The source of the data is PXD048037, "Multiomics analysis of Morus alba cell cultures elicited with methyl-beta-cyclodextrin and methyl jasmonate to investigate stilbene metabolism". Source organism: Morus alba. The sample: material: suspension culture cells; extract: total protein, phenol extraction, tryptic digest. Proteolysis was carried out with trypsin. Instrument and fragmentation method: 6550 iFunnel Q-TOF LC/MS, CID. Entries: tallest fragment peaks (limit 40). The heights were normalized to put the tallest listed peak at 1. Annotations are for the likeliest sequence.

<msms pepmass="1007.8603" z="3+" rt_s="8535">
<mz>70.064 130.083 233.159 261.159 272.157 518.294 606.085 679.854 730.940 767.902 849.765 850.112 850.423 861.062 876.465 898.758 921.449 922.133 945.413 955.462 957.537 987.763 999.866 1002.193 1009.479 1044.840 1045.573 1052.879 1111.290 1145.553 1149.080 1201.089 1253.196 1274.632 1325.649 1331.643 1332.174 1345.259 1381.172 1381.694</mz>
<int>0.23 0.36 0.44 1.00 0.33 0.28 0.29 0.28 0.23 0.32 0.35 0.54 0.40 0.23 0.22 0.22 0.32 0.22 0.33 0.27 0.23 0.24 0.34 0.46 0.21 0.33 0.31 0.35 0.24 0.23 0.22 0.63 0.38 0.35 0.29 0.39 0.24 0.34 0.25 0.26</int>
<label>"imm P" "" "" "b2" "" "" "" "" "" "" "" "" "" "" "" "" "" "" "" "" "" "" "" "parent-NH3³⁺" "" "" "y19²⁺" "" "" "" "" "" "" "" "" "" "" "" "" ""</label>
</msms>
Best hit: LFAVAEETASVNTSSEAARRLYVGNIPR (35%)